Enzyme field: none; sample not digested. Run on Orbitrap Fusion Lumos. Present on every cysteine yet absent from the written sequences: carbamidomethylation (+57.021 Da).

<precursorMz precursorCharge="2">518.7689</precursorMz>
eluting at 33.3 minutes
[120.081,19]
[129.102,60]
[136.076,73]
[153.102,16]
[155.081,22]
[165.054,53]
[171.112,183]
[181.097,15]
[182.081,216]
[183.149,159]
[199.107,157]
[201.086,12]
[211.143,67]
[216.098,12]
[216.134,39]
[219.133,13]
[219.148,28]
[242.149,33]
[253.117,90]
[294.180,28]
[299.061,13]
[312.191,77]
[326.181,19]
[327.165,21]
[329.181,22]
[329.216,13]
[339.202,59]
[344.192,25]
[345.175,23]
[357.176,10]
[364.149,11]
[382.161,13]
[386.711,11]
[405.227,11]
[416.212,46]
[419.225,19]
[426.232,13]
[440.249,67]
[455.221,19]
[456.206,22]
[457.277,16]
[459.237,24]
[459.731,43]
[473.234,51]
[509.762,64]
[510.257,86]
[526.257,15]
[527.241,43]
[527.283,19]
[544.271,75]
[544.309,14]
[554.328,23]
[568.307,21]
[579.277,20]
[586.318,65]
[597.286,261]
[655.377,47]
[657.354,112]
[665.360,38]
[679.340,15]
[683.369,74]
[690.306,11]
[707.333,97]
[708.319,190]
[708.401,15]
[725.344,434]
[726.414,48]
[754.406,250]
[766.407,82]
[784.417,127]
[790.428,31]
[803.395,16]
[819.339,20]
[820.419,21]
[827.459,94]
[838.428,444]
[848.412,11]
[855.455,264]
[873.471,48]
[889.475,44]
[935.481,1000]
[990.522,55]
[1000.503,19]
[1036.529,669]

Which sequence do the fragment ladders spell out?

With a charge of 2+, the precursor at m/z 518.7689 amounts to 1035.523 Da as a neutral molecule.

Stepping through the y ions from the C-terminus, beginning from water plus a proton (19.018):
y1 182.081: +163.063 = Y
y2 253.117: +71.036 = A
y3 382.161: +129.044 = E
y4 510.257: +128.096 = K
y5 597.286: +87.029 = S
y6 725.344: +128.058 = Q
y7 838.428: +113.084 = L/I
y8 935.481: +97.053 = P
Remaining mass between the last y ion and MH+: 101.05 = T

The b series is read from the N-terminus and starts from a proton (1.007):
b2 199.107: +198.100 = tentatively P + T, order unknown
b3 312.191: +113.084 = L/I
b4 440.249: +128.058 = Q
b5 527.283: +87.034 = S
b6 655.377: +128.094 = K
b7 784.417: +129.040 = E
b8 855.455: +71.038 = A
Delta mass, final b ion to full peptide (MH+ minus water): 163.06 = Y

The peptide TPIQSKEAY is the match, with a theoretical mass of 1035.524 Da. Note that the steps do not separate L from I.

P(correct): 99%
Peak labels:
imm Y: 136.076
a2: 171.112
b2-H2O: 181.097
y1: 182.081
internal PI-CO: 183.149
b2: 199.107
internal EA: 201.086
internal PI: 211.143
internal QS: 216.098
internal SK: 216.134
internal IQ: 242.149
y2: 253.117
b3-H2O: 294.180
b3: 312.191
internal QSK-H2O: 326.181
internal SKE-H2O: 327.165
internal IQS: 329.181
internal PIQ: 339.202
internal QSK: 344.192
internal SKE: 345.175
y3-H2O: 364.149
y3: 382.161
internal SKEA: 416.212
b8-H2O^2+: 419.225
internal PIQS: 426.232
b4: 440.249
internal IQSK: 457.277
y8-H2O^2+: 459.237
y8-NH3^2+: 459.731
internal QSKE: 473.234
parent-H2O^2+: 509.762
y4: 510.257
b5: 527.283
internal PIQSK: 554.328
y5-H2O: 579.277
y5: 597.286
b6: 655.377
internal PIQSKE: 683.369
y6-H2O: 707.333
y6-NH3: 708.319
y6: 725.344
b7-H2O: 766.407
b7: 784.417
y7-H2O: 820.419
a8: 827.459
y7: 838.428
b8: 855.455
y8: 935.481
parent: 1036.529